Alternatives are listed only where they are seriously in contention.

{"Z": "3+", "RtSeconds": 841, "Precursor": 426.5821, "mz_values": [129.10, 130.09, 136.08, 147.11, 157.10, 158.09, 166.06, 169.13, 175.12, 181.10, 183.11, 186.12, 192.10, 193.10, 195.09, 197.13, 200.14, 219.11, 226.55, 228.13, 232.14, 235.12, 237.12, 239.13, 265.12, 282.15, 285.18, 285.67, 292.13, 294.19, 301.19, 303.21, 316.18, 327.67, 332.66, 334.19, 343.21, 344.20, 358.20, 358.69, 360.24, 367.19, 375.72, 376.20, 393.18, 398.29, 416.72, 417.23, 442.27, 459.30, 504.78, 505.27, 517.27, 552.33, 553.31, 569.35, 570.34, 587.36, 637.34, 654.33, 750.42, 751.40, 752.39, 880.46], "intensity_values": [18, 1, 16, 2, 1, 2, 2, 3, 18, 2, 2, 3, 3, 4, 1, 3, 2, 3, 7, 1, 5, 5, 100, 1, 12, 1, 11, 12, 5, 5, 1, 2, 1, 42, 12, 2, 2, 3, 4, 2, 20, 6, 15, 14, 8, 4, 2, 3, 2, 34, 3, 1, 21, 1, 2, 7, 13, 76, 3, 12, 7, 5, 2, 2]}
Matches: {"GVIKDKPEHVR": 0.90}
Modifications: none
Chemical formula: C56H96N18O16
Calculated mass: 1276.7252 Da
Precursor error: -0.5 ppm
Share of listed intensity explained: 8%
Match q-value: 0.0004
Organism: Fervidobacterium pennivorans
Neutral mass: 1276.724 Da
Residues whose order the peaks leave open: G1-V2, D5-K6, P7-V10
Marked peaks: y1 = 175.12; a2 = 129.10; y8 2+ = 504.78; y5 = 637.34; y1-NH3 = 158.09; y7 = 880.46; b2 = 157.10; y9-H2O 2+ = 552.33
Probable second peptide in the scan: TYQVGKR (2+, m/z 426.24): b2 = 265.12; y2 = 303.21; y3 = 360.24; b3 = 393.18; y4 = 459.30; y5 = 587.36; y6 = 750.42

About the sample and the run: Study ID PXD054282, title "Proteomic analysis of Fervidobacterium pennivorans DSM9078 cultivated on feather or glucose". The sample material stems from Fervidobacterium pennivorans DSM 9078. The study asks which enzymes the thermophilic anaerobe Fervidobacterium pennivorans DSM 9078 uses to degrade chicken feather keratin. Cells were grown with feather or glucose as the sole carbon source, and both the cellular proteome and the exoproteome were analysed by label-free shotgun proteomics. Conditions of this sample: strain: DSM 9078; genome: CP003260. Digested with trypsin. The data come from Orbitrap Exploris 480.